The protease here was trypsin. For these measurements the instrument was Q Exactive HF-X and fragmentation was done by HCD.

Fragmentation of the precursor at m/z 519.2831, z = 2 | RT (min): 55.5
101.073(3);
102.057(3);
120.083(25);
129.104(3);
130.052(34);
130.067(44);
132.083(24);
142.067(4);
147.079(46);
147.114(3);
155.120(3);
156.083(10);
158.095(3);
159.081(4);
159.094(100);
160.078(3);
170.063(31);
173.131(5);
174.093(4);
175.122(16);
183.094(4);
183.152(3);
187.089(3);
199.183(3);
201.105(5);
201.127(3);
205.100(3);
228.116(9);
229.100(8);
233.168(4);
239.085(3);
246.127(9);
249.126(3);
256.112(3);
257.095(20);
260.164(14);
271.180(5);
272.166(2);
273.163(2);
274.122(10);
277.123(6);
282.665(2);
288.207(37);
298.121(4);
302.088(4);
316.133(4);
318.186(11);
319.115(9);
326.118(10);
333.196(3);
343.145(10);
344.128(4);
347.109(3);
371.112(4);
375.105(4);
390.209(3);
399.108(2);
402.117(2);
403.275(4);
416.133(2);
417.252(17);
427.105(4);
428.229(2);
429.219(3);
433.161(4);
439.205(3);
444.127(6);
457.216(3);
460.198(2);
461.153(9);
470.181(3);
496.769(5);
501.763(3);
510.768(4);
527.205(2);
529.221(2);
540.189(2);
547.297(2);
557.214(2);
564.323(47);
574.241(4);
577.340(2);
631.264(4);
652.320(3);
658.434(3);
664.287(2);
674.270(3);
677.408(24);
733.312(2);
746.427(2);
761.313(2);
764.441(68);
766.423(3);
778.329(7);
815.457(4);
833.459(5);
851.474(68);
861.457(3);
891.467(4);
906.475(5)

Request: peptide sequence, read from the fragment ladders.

The precursor ion at m/z 519.2831 carries charge 2+, so its neutral mass is 1036.552 Da.

y-ion series, C-terminus onward, starting at 19.018 (water plus a proton):
y1 175.122: +156.104 = R
y2 288.207: +113.085 = L/I
y3 417.252: +129.045 = E
y4 564.323: +147.071 = F
y5 677.408: +113.085 = L/I
y6 764.441: +87.033 = S
y7 851.474: +87.033 = S
The gap from the last y ion to the whole peptide (MH+) is 186.08, which corresponds to W

Sequence matched: WSSLFELR (theoretical mass 1036.534 Da). These steps cannot tell L from I.

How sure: almost certain, 99%
Fragment ions: y1 (175.12), y2 (288.21), y3 (417.25), y4 (564.32), y4 2+ (282.67), y5 (677.41), y6 (764.44), y7 (851.47), b2 (274.12), y1-NH3 (158.10), y2-NH3 (271.18), y4-NH3 (547.30), y6-H2O (746.43), y7-H2O (833.46), b2-H2O (256.11), b3-H2O (343.15), a2 (246.13), p-NH3 2+ (510.77), SL-CO internal (173.13), SL internal (201.13), FE-CO internal (249.13), FE internal (277.12), LFE internal (390.21), E immonium (102.06), F immonium (120.08), W immonium (159.09)